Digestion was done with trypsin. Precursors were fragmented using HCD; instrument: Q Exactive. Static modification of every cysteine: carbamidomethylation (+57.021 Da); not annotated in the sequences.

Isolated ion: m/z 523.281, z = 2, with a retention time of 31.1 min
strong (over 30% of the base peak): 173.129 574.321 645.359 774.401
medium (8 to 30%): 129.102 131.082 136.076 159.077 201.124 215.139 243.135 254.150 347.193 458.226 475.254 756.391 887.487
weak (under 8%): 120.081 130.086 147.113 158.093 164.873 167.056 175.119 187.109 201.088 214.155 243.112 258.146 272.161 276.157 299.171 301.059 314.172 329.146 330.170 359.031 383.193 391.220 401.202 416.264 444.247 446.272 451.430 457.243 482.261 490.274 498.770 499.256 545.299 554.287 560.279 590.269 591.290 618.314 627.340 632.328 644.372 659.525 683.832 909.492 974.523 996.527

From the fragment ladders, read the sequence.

The precursor's neutral mass is 1044.547 Da, given m/z 523.281 and charge 2+.

y series, reading in from the C-terminus, initial value water plus a proton (19.018):
y1 147.113: +128.095 = K
y2 276.157: +129.044 = E
y3 347.193: +71.036 = A
y4 475.254: +128.061 = Q
y5 574.321: +99.067 = V
y6 645.359: +71.038 = A
y7 774.401: +129.042 = E
y8 887.487: +113.086 = L/I
y9 974.523: +87.036 = S
From the last y ion to the intact peptide (MH+): 71.03 = A

We read the b series from the N-terminus, starting from a proton (1.007):
b2 159.077: +158.070 = tentatively A + S, or G + T, order unknown
b3 272.161: +113.084 = L/I
b4 401.202: +129.041 = E

Answer: the peptide is ASLEAVQAEK, with calculated mass 1044.545 Da. These steps cannot tell L from I.

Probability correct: 99%
Peak labels:
* 645.359 = y6
* 774.401 = y7
* 173.129 = internal SL-28
* 574.321 = y5
* 887.487 = y8
* 254.150 = b3-18
* 347.193 = y3
* 475.254 = y4
* 756.391 = y7-18
* 243.135 = internal LE
* 215.139 = internal LE-28
* 201.124 = internal SL
* 159.077 = b2
* 458.226 = y4-17
* 129.102 = y1-18
* 131.082 = a2
* 147.113 = y1
* 299.171 = internal AVQ
* 444.247 = y8(2+)
* 974.523 = y9
* 314.172 = internal LEA
* 258.146 = y2-18
* 276.157 = y2
* 383.193 = b4-18
* 330.170 = y3-17
* 401.202 = b4
* 272.161 = b3
* 329.146 = internal QAE
* 457.243 = y4-18
* 130.086 = y1-17
* 201.088 = internal EA